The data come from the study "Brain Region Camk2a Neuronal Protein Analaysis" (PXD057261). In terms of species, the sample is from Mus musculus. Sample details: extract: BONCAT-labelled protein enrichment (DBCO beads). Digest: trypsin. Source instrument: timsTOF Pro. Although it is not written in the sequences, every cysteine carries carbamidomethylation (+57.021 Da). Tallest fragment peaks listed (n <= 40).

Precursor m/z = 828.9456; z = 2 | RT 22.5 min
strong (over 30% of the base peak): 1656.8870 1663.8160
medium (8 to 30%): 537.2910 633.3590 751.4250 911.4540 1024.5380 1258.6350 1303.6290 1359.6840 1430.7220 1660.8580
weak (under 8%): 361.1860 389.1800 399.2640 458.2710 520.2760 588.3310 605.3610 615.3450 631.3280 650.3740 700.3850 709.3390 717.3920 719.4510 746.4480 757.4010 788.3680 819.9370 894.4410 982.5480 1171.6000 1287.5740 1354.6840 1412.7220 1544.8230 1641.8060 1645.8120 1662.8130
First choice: ILATSFICTLPAGHR (confidence 99%)
Chemical formula: C74H121N21O20S
Monoisotopic mass: 1655.8817 Da
Mass error: -3.1 ppm
Backbone bonds with an ion: 9 of 14
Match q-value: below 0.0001
Species: Mus musculus
Stretches of unproven order: P11-R15
Assigned peaks: 399.2640: b4; 537.2910: y5; 615.3450: b6-H2O; 633.3590: b6; 650.3740: y6; 746.4480: b7; 751.4250: y7; 819.9370: parent-H2O²⁺; 911.4540: y8; 1024.5380: y9; 1171.6000: y10; 1258.6350: y11; 1359.6840: y12; 1412.7220: y13-H2O; 1430.7220: y13; 1656.8870: parent